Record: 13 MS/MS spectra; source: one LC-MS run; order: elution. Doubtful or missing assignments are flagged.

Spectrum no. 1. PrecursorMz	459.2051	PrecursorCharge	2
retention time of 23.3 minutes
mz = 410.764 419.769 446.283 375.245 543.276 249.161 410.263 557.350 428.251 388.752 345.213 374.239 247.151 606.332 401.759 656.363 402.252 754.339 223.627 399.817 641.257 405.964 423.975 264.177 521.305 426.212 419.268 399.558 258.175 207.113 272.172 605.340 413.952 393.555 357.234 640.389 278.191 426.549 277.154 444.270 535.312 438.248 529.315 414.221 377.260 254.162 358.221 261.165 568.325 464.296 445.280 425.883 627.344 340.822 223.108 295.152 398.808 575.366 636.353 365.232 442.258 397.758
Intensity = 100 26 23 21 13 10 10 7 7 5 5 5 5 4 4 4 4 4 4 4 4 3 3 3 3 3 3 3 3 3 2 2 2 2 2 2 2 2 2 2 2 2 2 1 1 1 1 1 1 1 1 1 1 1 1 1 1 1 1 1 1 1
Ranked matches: {"YLDT(ph)PTK": "fairly high, 90%"}
PTMs: phosphorylation on T4
Elemental formula: C38H61N8O16P
Calculated monoisotopic mass: 916.3943 Da
Matched intensity: 14%
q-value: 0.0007
Source protein: Methylcytosine dioxygenase TET3 (TET3, O43151)
Protein positions: 805-811
Organism: Homo sapiens
Peaks accounted for: y3 = 345.213, y5 = 641.257, y6 = 754.339, b2 = 277.154, y4-H3PO4 = 428.251, y5-H3PO4 = 543.276, y6-H3PO4 = 656.363, a2 = 249.161

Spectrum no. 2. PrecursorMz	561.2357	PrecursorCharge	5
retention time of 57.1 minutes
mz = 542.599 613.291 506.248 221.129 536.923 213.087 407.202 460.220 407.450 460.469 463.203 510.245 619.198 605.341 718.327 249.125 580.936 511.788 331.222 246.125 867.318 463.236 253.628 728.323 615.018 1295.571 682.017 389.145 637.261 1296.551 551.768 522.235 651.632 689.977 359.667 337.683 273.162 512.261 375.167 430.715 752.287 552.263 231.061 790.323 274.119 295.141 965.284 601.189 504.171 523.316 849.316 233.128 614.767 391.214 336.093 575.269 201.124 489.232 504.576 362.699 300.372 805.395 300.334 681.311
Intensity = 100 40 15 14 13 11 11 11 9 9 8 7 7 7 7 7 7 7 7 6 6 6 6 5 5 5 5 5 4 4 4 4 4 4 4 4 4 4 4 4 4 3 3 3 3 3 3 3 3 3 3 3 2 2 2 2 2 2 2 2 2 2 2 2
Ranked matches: {"FTGS(ph)FDDDPDPHRDPYGEEVDRR": "fairly high, 95%"}
PTMs: phosphorylation on S4
Elemental formula: C116H165N34O46P
Calculated monoisotopic mass: 2801.1355 Da
Matched intensity: 60%
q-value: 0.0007
Source protein: Protein transport protein Sec16A (SEC16A, O15027)
Protein positions: 1324-1346
Organism: Homo sapiens
Peaks accounted for: y2 = 331.222, y4++ = 273.162, y5++ = 337.683, y7++ = 430.715, y12+++ = 510.245, y13+++ = 542.599, y14+++ = 580.936, y15+++ = 613.291, y16+++ = 651.632, y17+++ = 689.977, y18+++ = 728.323, b2 = 249.125, b8 = 965.284, y9-H2O++ = 551.768, y9-NH3++ = 552.263, b4-H3PO4 = 375.167, b5-H3PO4 = 522.235, b6-H3PO4 = 637.261, b7-H3PO4 = 752.287, b8-H3PO4 = 867.318, a2 = 221.129, internal DP = 213.087, internal DD = 231.061, internal DPHR = 506.248, internal PDPHRD = 718.327

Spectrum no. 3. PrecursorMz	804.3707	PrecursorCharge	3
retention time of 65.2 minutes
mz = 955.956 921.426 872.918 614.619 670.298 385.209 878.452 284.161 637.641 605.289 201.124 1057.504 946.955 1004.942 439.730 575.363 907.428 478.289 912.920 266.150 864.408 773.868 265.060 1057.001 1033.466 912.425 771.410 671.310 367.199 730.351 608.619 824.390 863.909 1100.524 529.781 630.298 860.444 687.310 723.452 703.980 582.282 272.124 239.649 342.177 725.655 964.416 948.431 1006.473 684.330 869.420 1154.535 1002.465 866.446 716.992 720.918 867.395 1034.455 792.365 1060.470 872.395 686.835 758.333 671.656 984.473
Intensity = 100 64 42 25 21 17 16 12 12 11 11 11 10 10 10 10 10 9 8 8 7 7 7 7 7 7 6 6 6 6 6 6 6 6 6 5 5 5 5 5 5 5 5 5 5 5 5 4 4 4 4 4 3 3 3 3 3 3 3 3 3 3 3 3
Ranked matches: {"LSTTPS(ph)PTSSLHEDGVEDFRR": "high, 99%"}
PTMs: phosphorylation on S6
Elemental formula: C98H156N29O40P
Calculated monoisotopic mass: 2410.0802 Da
Matched intensity: 53%
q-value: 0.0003
Source protein: TOX high mobility group box family member 4 (TOX4, O94842)
Protein positions: 173-193
Organism: Homo sapiens
Peaks accounted for: y3 = 478.289, y3++ = 239.649, y7 = 878.452, y7++ = 439.730, y10++ = 630.298, y11++ = 686.835, y12++ = 730.351, y13++ = 773.868, y14++ = 824.390, y15++ = 872.918, y17++ = 1004.942, y18+++ = 703.980, b2 = 201.124, y7-H2O = 860.444, y15-H2O++ = 863.909, y15-NH3++ = 864.408, y16-H3PO4++ = 907.428, y17-H3PO4++ = 955.956, y18-H3PO4++ = 1006.473, y19-H3PO4++ = 1057.001, y20-H3PO4++ = 1100.524, b3-H2O = 284.161, b4-H2O = 385.209, internal PS(ph) = 265.060, internal DGV = 272.124, y19-H3PO4++ iso1 = 1057.504

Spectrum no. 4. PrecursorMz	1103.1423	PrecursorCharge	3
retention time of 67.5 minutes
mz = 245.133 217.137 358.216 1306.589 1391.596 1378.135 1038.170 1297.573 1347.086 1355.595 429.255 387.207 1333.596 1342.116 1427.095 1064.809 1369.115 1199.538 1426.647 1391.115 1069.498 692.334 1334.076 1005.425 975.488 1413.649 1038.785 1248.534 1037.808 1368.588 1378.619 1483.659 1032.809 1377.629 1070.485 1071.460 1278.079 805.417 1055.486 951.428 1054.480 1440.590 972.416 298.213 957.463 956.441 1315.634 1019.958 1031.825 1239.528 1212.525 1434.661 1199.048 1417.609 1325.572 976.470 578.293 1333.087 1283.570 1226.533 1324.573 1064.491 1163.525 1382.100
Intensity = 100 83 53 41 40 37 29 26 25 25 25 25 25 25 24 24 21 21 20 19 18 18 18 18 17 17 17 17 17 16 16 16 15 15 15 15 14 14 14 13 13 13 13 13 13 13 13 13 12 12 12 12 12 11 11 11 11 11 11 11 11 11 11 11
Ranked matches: {"MLLAAGSAASGNNHRDDDTAS(ph)VTS(ph)LNSSATGR": "low, 60%", "MLLAAGSAASGNNHRDDDT(ph)ASVTS(ph)LNSSATGR": "very low, 15%"}
Peaks accounted for, taking the likeliest candidate: y6 = 578.293, y7 = 692.334, y8 = 805.417, y9 = 972.416, b2 = 245.133, b3 = 358.216, b4 = 429.255, y10-H3PO4 = 975.488, y14-H3PO4 = 1413.649, y23-H3PO4++ = 1212.525, a2 = 217.137, p-H3PO4+++ = 1070.485, internal LLA = 298.213

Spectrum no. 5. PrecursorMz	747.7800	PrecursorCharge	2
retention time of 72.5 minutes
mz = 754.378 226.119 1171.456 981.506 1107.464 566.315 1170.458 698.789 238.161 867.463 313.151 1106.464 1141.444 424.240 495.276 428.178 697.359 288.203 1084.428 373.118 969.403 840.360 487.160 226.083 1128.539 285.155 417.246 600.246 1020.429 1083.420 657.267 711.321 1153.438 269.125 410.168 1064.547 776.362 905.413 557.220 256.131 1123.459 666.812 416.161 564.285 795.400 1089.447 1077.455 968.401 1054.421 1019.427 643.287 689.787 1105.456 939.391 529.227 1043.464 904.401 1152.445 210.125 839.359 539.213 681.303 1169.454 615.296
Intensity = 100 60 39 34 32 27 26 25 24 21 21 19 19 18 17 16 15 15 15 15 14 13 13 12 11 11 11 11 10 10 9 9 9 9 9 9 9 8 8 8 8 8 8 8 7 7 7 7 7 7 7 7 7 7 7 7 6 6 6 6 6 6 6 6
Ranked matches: {"GS(ph)VSDEEM(ox)M(ox)ELR": "fairly high, 95%"}
PTMs: phosphorylation on S2, oxidation on M8 and oxidation on M9
Elemental formula: C54H92N15O28PS2
Calculated monoisotopic mass: 1493.5415 Da
Matched intensity: 33%
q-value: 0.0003
Source protein: Plastin-2 (LCP1, P13796)
Protein positions: 4-15
Organism: Homo sapiens
Peaks accounted for: y2 = 288.203, y3 = 417.246, y4 = 564.285, y5 = 711.321, y6 = 840.360, y7 = 969.403, y8 = 1084.428, y9 = 1171.456, y6-CH4SO = 776.362, y8-CH4SO = 1020.429, y9-CH4SO = 1107.464, b3-H3PO4 = 226.119, b4-H3PO4 = 313.151, b5-H3PO4 = 428.178, b6-H3PO4 = 557.220, p-H3PO4++ = 698.789

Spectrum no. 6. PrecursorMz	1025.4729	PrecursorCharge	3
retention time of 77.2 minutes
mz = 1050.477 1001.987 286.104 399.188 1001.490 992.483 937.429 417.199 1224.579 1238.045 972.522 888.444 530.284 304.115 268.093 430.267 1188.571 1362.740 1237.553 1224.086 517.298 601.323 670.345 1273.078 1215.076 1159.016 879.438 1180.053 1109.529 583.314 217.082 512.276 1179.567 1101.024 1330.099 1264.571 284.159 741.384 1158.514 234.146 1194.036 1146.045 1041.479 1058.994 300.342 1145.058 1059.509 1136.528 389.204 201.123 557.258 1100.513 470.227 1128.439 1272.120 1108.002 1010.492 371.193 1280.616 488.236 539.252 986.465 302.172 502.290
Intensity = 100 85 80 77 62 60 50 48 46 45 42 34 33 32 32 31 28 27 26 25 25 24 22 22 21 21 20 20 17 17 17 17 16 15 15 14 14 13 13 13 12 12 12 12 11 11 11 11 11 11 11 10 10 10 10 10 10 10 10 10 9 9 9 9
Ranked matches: {"DTSLLASATDPEPC(cam)SS(ph)PHRPQMVSPVSK": "fairly high, 85%", "DTSLLASATDPEPC(cam)S(ph)SPHRPQMVSPVSK": "very low, 15%"}
PTMs: carbamidomethylation on C14 and phosphorylation on S16
Elemental formula: C125H205N36O48PS2
Calculated monoisotopic mass: 3073.3886 Da
Matched intensity: 76%
Source protein: Protein TMED8 (TMED8, Q6PL24)
Protein positions: 48-75
Organism: Homo sapiens
Peaks accounted for, taking the likeliest candidate: y2 = 234.146, y4 = 430.267, y5 = 517.298, y9 = 972.522, y12 = 1362.740, y16++ = 937.429, y18++ = 1050.477, y20++ = 1158.514, y21++ = 1194.036, y22++ = 1237.553, y23++ = 1273.078, b2 = 217.082, b3 = 304.115, b4 = 417.199, b5 = 530.284, b6 = 601.323, y16-H3PO4++ = 888.444, y18-H3PO4++ = 1001.490, y18-H2O++ = 1041.479, y19-H3PO4++ = 1058.994, y20-H3PO4++ = 1109.529, y22-H3PO4++ = 1188.571, y23-H3PO4++ = 1224.086, b3-H2O = 286.104, b4-H2O = 399.188, b5-H2O = 512.276, b6-H2O = 583.314, b7-H2O = 670.345, b8-H2O = 741.384, b13-H2O = 1280.616, a4 = 389.204, a5 = 502.290, internal SL = 201.123, internal VSP = 284.159, internal TSL = 302.172, internal SPVS = 371.193, y18-H3PO4++ iso1 = 1001.987, y20++ iso1 = 1159.016, y23-H3PO4++ iso1 = 1224.579, y22++ iso1 = 1238.045

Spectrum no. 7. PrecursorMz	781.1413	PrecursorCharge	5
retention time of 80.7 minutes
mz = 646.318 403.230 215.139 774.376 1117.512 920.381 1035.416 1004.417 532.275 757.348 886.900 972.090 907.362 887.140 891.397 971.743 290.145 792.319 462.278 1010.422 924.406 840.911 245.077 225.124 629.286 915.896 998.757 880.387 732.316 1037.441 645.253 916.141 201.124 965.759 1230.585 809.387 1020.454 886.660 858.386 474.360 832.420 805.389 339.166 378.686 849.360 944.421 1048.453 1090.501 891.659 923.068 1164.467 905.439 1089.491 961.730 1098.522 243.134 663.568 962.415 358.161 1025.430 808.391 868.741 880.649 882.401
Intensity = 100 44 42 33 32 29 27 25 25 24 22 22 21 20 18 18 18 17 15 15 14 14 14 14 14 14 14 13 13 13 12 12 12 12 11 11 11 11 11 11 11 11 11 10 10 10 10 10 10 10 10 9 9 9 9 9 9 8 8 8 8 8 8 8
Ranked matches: {"ELNSNHDGADETS(ph)EKEQQEAIEHIDEVQNEIDR": "low, 50%", "ELNS(ph)NHDGADETSEKEQQEAIEHIDEVQNEIDR": "very low, 20%", "ELNSNHDGADET(ph)SEKEQQEAIEHIDEVQNEIDR": "very low, 20%"}
Source protein: Isoform 2 of Protein SET (SET, Q01105-2)
Protein positions: 12-44
Organism: Homo sapiens
Peaks accounted for, taking the likeliest candidate: y2 = 290.145, y3 = 403.230, y4 = 532.275, y5 = 646.318, y6 = 774.376, y9 = 1117.512, y10 = 1230.585, y13++ = 805.389, y14++ = 840.911, y15++ = 905.439, b2 = 243.134, b26+++ = 1010.422, y5-NH3 = 629.286, y6-NH3 = 757.348, y6-H2O++ = 378.686, y18-NH3++ = 1089.491, b2-H2O = 225.124, b3-H2O = 339.166, b7-H2O = 792.319, b8-H2O = 849.360, b9-H2O = 920.381, b10-H2O = 1035.416, b11-H2O = 1164.467, a2 = 215.139, internal DE = 245.077, internal IDE = 358.161

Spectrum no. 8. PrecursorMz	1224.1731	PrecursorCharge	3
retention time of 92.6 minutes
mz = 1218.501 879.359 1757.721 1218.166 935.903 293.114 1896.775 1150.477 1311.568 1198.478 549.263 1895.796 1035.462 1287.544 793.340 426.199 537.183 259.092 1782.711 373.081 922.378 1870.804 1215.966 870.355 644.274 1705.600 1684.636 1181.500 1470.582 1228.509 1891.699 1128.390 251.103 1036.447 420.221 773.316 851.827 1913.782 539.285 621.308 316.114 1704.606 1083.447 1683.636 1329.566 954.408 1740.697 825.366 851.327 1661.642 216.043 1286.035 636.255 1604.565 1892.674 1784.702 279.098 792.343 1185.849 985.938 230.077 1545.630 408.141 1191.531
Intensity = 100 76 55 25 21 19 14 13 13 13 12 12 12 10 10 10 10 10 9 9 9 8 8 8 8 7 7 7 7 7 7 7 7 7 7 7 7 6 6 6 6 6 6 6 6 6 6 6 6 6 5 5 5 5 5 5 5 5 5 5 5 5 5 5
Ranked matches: {"EPTEEKEEEDIY(ph)EVLPDEEHDLEEDESGTR": "medium, 70%", "EPT(ph)EEKEEEDIYEVLPDEEHDLEEDESGTR": "very low, 15%"}
Source protein: Src kinase-associated phosphoprotein 1 (SKAP1, Q86WV1)
Protein positions: 260-289
Organism: Homo sapiens
Peaks accounted for, taking the likeliest candidate: y4 = 420.221, y5 = 549.263, y7 = 793.340, y8 = 922.378, y9 = 1035.462, y10 = 1150.477, y11 = 1287.544, y11++ = 644.274, y13 = 1545.630, y13++ = 773.316, y15 = 1757.721, y15++ = 879.359, y16 = 1870.804, y16++ = 935.903, b11 = 1329.566, b13++ = 851.327, b15 = 1913.782, y15-NH3 = 1740.697, y15-H2O++ = 870.355, y24-NH3++ = 1470.582, b7-H2O = 825.366, b8-H2O = 954.408, b9-H2O = 1083.447, b10-H2O = 1198.478, b11-H2O = 1311.568, b13-H2O = 1683.636, b13-NH3 = 1684.636, b14-H2O = 1782.711, b15-H2O = 1895.796, b15-NH3 = 1896.775, p-H2O+++ = 1218.166, p-NH3+++ = 1218.501, internal EE = 259.092, internal Y(ph)E = 373.081, imm(Y(ph)) = 216.043, b13++ iso1 = 851.827

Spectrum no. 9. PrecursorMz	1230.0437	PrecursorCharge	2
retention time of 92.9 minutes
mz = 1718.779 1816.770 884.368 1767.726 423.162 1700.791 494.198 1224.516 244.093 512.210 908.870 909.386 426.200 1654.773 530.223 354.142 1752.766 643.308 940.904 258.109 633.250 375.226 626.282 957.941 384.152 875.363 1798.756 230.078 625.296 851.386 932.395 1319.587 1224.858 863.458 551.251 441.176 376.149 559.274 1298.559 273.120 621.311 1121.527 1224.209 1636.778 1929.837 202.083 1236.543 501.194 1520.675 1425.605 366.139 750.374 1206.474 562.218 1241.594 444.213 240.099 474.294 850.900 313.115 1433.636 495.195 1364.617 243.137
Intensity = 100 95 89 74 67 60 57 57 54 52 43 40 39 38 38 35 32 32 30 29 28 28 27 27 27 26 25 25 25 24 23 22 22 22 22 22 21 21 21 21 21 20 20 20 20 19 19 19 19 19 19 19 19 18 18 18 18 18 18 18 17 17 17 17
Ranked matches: {"EQNSALPTSS(ph)QDEELM(ox)EVVEK": "medium, 75%", "EQNSALPTS(ph)SQDEELM(ox)EVVEK": "very low, 10%"}
Source protein: Serine/arginine repetitive matrix protein 2 (SRRM2, Q9UQ35)
Protein positions: 1224-1244
Organism: Homo sapiens
Peaks accounted for, taking the likeliest candidate: y3 = 375.226, y4 = 474.294, y6 = 750.374, y7 = 863.458, y11 = 1364.617, y15 = 1816.770, y16 = 1929.837, b2 = 258.109, b5 = 530.223, b6 = 643.308, y13-H3PO4 = 1520.675, y15-H3PO4 = 1718.779, y15-CH4SO = 1752.766, y15-H2O = 1798.756, b2-H2O = 240.099, b3-H2O = 354.142, b4-H2O = 441.176, b5-H2O = 512.210, b6-H2O = 625.296, b6-NH3 = 626.282, b11-NH3 = 1206.474, internal NSA = 273.120

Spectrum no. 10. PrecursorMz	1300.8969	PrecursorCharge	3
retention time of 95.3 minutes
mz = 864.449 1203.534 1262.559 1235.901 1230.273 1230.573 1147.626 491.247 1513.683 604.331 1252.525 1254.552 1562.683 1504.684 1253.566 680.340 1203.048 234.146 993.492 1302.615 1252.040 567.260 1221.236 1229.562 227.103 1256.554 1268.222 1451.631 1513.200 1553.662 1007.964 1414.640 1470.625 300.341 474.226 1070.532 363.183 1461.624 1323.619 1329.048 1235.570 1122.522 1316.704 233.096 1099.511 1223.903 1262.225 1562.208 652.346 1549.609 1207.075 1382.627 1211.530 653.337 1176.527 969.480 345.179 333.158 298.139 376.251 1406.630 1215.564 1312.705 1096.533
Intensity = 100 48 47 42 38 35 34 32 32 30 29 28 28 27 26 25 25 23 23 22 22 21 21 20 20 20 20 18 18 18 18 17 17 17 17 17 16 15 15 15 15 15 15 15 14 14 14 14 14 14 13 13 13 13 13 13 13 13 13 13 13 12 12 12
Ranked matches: {"YAQGFLPEKLPQQDHT(ph)TTTDS(ph)EMEEPYLQESK": "very low, 25%", "YAQGFLPEKLPQQDHTT(ph)TTDS(ph)EMEEPYLQESK": "very low, 25%", "YAQGFLPEKLPQQDHTTT(ph)TDS(ph)EMEEPYLQESK": "very low, 25%", "YAQGFLPEKLPQQDHTTTT(ph)DS(ph)EMEEPYLQESK": "very low, 10%"}
Source protein: Polyhomeotic-like protein 2 (PHC2, Q8IXK0)
Protein positions: 601-632
Organism: Homo sapiens
Peaks accounted for, taking the likeliest candidate: y2 = 234.146, y3 = 363.183, y4 = 491.247, y5 = 604.331, y7 = 864.449, y8 = 993.492, y9 = 1122.522, y10 = 1253.566, y11 = 1382.627, y12 = 1549.609, b5 = 567.260, b6 = 680.340, b10 = 1147.626, b20++ = 1176.527, y3-H2O = 345.179, y4-NH3 = 474.226, y10-H2O = 1235.570, y12-H3PO4 = 1451.631, y25-H2O++ = 1553.662, y26-H3PO4++ = 1562.208, a6 = 652.346, p-H3PO4+++ = 1268.222, internal QGF = 333.158

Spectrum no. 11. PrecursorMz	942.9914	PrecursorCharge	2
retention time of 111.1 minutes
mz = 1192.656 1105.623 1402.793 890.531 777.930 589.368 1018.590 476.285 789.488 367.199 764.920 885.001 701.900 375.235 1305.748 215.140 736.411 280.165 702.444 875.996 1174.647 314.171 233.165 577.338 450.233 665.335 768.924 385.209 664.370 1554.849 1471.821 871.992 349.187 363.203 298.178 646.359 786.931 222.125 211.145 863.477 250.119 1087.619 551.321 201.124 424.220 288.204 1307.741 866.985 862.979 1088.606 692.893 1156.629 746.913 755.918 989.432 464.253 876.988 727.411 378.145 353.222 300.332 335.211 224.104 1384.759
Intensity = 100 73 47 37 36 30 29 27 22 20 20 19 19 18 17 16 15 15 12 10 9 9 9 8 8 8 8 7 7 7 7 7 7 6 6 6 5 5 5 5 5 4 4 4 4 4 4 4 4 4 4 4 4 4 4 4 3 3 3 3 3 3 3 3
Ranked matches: {"LTTS(ph)PLSSQTSILTSLR": "fairly high, 85%", "LTT(ph)SPLSSQTSILTSLR": "very low, 10%"}
PTMs: phosphorylation on S4
Elemental formula: C77H138N21O31P
Calculated monoisotopic mass: 1883.9605 Da
Matched intensity: 63%
Source protein: C2 domain-containing protein 3 (C2CD3, Q4AC94)
Protein positions: 1871-1887
Organism: Homo sapiens
Peaks accounted for, taking the likeliest candidate: y2 = 288.204, y3 = 375.235, y4 = 476.285, y5 = 589.368, y7 = 789.488, y8 = 890.531, y9 = 1018.590, y10 = 1105.623, y11 = 1192.656, y12 = 1305.748, y13 = 1402.793, y13++ = 701.900, b2 = 215.140, y10-H2O = 1087.619, y10-NH3 = 1088.606, y11-H2O = 1174.647, y13-H2O++ = 692.893, y14-H3PO4 = 1471.821, y14-H3PO4++ = 736.411, y15-H3PO4++ = 786.931, b3-H2O = 298.178, b4-H3PO4 = 385.209, internal LS = 201.124, internal PL = 211.145, internal S(ph)PL = 378.145

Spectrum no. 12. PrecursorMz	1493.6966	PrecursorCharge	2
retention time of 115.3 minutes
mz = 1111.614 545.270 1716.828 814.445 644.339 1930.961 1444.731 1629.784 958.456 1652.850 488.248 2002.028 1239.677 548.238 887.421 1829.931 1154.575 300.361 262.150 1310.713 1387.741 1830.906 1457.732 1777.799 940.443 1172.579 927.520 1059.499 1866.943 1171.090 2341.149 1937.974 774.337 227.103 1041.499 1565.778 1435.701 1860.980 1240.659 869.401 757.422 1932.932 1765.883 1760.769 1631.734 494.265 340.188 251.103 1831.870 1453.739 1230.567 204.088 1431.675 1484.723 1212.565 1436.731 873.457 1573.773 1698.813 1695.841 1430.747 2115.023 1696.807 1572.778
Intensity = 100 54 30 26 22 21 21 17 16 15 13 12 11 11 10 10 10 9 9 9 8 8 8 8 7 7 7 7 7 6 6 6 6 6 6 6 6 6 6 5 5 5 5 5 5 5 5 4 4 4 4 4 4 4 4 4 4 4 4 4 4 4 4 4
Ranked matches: {"SYVS(ph)EPELATLSGDM(ox)AQPSLGLVGPESR": "fairly high, 90%", "S(ph)YVSEPELATLSGDM(ox)AQPSLGLVGPESR": "very low, 10%"}
PTMs: phosphorylation on S4 and oxidation on M15
Elemental formula: C124H201N32O49PS
Calculated monoisotopic mass: 2985.3678 Da
Matched intensity: 68%
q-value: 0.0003
Source protein: Pleckstrin homology domain-containing family A member 7 (PLEKHA7, Q6IQ23)
Protein positions: 983-1010
Organism: Homo sapiens
Peaks accounted for, taking the likeliest candidate: y2 = 262.150, y4 = 488.248, y5 = 545.270, y6 = 644.339, y7 = 757.422, y8 = 814.445, y9 = 927.520, y11 = 1111.614, y12 = 1239.677, y13 = 1310.713, y14 = 1457.732, y15 = 1572.778, y16 = 1629.784, y17 = 1716.828, y18 = 1829.931, y19 = 1930.961, y23 = 2341.149, y23++ = 1171.090, b2 = 251.103, y17-H2O = 1698.813, b5-H3PO4 = 548.238, b7-H3PO4 = 774.337, b8-H3PO4 = 887.421, b9-H3PO4 = 958.456, b10-H3PO4 = 1059.499, b11-H3PO4 = 1172.579, b14-H3PO4 = 1431.675, b17-H3PO4 = 1777.799, internal EP = 227.103, internal PEL = 340.188, y15 iso1 = 1573.773

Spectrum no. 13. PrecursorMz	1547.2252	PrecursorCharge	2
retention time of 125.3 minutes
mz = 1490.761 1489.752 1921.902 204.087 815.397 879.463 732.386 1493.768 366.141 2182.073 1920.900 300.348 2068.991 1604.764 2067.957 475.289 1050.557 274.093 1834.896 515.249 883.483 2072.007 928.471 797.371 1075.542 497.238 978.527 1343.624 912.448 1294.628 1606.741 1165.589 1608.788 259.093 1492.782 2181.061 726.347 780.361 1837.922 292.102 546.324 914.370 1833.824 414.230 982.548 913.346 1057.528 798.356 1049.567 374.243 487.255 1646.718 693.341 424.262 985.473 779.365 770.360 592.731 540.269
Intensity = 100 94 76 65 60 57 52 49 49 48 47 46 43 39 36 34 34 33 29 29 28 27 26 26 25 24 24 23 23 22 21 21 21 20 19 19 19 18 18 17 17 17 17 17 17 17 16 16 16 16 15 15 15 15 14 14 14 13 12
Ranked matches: {"S(ph)STGSISNVLFSTQDPVEDAVFGEATNLK": "low, 45%", "SSTGS(ph)ISNVLFSTQDPVEDAVFGEATNLK": "very low, 15%", "SSTGSIS(ph)NVLFSTQDPVEDAVFGEATNLK": "very low, 10%", "SS(ph)TGSISNVLFSTQDPVEDAVFGEATNLK": "very low, 10%"}
Source protein: DENN domain-containing protein 4C (DENND4C, Q5VZ89)
Protein positions: 999-1027
Organism: Homo sapiens
Peaks accounted for, taking the likeliest candidate: y3 = 374.243, y4 = 475.289, y5 = 546.324, y7 = 732.386, y8 = 879.463, y9 = 978.527, y10 = 1049.567, y14 = 1489.752, y15 = 1604.764, y18 = 1920.900, y19 = 2067.957, y20 = 2181.061, b6-H3PO4 = 515.249, b9-H3PO4 = 815.397, b10-H3PO4 = 928.471, b11-H3PO4 = 1075.542, y14 iso1 = 1490.761, y18 iso1 = 1921.902, y20 iso1 = 2182.073

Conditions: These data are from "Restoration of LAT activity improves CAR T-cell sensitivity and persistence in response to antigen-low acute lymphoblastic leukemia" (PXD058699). Material from Homo sapiens was analysed. Protein cleavage by trypsin. Note that the data were acquired on Q Exactive HF-X with HCD fragmentation.